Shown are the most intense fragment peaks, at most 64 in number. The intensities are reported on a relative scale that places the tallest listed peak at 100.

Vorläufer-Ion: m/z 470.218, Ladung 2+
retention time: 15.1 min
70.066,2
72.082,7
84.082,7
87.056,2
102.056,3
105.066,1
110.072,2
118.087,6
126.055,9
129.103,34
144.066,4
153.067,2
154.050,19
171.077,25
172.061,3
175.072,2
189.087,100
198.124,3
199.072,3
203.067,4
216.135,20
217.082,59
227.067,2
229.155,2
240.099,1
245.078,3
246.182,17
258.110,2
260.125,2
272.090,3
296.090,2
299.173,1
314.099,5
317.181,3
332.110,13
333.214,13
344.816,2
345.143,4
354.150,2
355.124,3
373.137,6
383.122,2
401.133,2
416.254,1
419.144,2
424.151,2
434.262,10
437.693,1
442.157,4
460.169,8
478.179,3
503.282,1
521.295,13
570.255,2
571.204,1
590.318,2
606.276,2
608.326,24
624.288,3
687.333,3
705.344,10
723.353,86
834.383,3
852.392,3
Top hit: SEDSSTSKV
Match confidence: very strong, 99%
Other possibilities: none close
Mods: none
Chemical formula: C36H62N10O19
Matched intensity: 73%
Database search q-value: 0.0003
Protein match: Protein NPAT (NPAT, Q14207)
Species: Homo sapiens
Neutral mass: 938.421 Da
Order taken from the database: none
Assignments:
- imm. V, 72.082
- imm. K-NH3, 84.082
- imm. E, 102.056
- y1, 118.087
- SS internal, 175.072
- a2, 189.087
- SK-H2O internal, 198.124
- b2-H2O, 199.072
- DS internal, 203.067
- SK internal, 216.135
- b2, 217.082
- ED-H2O internal, 227.067
- y2-NH3, 229.155
- ED internal, 245.078
- y2, 246.182
- TSK-H2O internal, 299.173
- b3-H2O, 314.099
- TSK internal, 317.181
- b3, 332.110
- y3, 333.214
- b4-H2O, 401.133
- y4-H2O, 416.254
- b4, 419.144
- y4, 434.262
- y5-H2O, 503.282
- y5, 521.295
- y6-H2O, 590.318
- y6, 608.326
- y7-H2O, 705.344
- y7, 723.353
- y8-H2O, 834.383
- y8, 852.392

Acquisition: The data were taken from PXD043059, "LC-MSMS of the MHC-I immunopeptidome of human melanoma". The origin of the sample is Homo sapiens. Sample conditions: extract: MHC class I immunoprecipitated peptides. Prep note: protease digestion skipped. Spectrometer: orbitrap.